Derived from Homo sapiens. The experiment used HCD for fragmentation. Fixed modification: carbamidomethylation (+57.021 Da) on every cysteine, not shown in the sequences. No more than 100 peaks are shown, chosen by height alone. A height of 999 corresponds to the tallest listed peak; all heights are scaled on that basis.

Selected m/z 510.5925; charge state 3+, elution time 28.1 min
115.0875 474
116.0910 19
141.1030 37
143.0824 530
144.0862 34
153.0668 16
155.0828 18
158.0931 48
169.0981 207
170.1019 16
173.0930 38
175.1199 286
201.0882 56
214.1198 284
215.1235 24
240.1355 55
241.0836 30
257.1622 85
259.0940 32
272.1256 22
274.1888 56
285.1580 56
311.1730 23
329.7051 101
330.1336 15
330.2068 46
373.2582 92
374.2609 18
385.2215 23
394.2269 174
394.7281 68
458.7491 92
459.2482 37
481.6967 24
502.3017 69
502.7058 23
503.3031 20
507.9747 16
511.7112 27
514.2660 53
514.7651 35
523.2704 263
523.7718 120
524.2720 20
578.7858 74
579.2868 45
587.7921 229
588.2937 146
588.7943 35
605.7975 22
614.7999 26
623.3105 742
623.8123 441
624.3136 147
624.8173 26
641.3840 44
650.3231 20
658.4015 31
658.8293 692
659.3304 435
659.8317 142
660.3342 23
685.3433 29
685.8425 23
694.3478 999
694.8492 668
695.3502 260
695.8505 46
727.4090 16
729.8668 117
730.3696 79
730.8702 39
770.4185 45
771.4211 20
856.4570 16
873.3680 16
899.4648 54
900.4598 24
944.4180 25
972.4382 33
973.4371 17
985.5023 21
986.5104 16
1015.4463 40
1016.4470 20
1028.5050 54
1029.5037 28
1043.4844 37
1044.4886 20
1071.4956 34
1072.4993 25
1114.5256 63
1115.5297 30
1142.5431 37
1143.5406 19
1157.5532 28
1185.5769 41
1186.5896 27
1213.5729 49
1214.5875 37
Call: AAAAAEEEEREVVR
Confidence: 99%
Alternatives: -
Mods: none
Calculated monoisotopic mass: 1528.7481 Da
Precursor error: +4.9 ppm
Intensity explained: 88%
Backbone bonds with an ion: 13 of 13
Protein's organism: Homo sapiens
Stretches of unproven order: none
Peaks accounted for: 115.09: a2, 116.09: a2+i, 143.08: b2, 144.09: b2+i, 158.09: y1-NH3, 173.09: internal-AE-CO, 175.12: y1, 201.09: internal-AE, 214.12: b3, 215.12: b3+i, 241.08: internal-EE-H2O, 257.16: y2-NH3, 259.09: internal-EE, 272.13: internal-AAE, 274.19: y2, 285.16: b4, 329.71: y5(2+), 330.13: internal-AEE, 330.21: y5(2+)+i, 373.26: y3, 374.26: y3+i, 385.22: y6-H2O(2+), 394.23: y6(2+), 394.73: y6(2+)+i, 458.75: y7(2+), 459.25: y7(2+)+i, 502.30: y4, 503.30: y4+i, 514.27: y8-H2O(2+), 514.77: y8-H2O(2+)+i, 523.27: y8(2+), 523.77: y8(2+)+i, 524.27: y8(2+)+2i, 578.79: y9-H2O(2+), 579.29: y9-H2O(2+)+i, 587.79: y9(2+), 588.29: y9(2+)+i, 588.79: y9(2+)+2i, 614.80: y10-NH3(2+), 623.31: y10(2+), 623.81: y10(2+)+i, 624.31: y10(2+)+2i, 624.82: y10(2+)+3i, 658.40: y5, 658.83: y11(2+), 659.33: y11(2+)+i, 659.83: y11(2+)+2i, 660.33: y11(2+)+3i, 685.34: y12-H2O(2+), 685.84: y12-H2O(2+)+i, 694.35: y12(2+), 694.85: y12(2+)+i, 695.35: y12(2+)+2i, 695.85: y12(2+)+3i, 729.87: y13(2+), 730.37: y13(2+)+i, 730.87: y13(2+)+2i, 770.42: y6-NH3, 771.42: y6-NH3+i, 899.46: y7-NH3, 1028.51: y8-NH3, 1029.50: y8-NH3+i, 1157.55: y9-NH3